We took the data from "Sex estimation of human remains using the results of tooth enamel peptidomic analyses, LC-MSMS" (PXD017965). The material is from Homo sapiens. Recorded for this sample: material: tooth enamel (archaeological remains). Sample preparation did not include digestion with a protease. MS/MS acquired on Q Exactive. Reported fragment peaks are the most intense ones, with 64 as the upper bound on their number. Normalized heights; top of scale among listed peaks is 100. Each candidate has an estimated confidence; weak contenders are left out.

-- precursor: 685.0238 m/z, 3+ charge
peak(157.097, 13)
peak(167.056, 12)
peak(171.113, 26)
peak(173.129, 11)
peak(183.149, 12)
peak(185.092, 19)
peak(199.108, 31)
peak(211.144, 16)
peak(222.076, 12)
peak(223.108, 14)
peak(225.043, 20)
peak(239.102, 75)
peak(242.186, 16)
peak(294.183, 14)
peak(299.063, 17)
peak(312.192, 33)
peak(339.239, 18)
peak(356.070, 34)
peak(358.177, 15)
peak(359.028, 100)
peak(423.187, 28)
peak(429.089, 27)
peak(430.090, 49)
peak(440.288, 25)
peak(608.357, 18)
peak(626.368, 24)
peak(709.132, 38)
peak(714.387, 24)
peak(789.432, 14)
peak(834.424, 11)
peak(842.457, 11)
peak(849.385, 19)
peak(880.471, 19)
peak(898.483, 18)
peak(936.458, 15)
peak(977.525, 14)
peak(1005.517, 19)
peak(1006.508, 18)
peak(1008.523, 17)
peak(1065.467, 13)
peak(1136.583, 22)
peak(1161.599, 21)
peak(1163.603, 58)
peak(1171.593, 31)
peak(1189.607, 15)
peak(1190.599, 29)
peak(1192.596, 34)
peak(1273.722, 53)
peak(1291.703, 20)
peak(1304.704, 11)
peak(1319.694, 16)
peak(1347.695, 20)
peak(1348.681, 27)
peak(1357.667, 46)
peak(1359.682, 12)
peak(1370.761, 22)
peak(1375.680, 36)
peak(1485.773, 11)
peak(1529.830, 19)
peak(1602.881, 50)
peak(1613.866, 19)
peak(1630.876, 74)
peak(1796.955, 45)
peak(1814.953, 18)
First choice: TPLKWYQSIRPPYPSYG (99%)
Monoisotopic mass: 2052.0469 Da; Error: +1.3 ppm; Explained intensity: 35%; Backbone bonds with an ion: 10 of 16; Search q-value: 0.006; From protein: Amelogenin, X isoform (AMELX, Q99217); Position in protein: 37-53; Neutral mass: 2052.050 Da; Order taken from the database: T1-P2, S8-I9, R10-P11, P12-Y13, P14-S15, Y16-G17
Interpreted peaks: y2 at 239.102; y4 at 423.187; y8 at 936.458; y10 at 1136.583; b2 at 199.108; b3 at 312.192; b4 at 440.288; b5 at 626.368; b6 at 789.432; b11 at 1370.761; b13 at 1630.876; b15 at 1814.953; b3-H2O at 294.183; b5-H2O at 608.357; b15-H2O at 1796.955; a2 at 171.113; a13 at 1602.881; int. PLK at 339.239; int. PPY at 358.177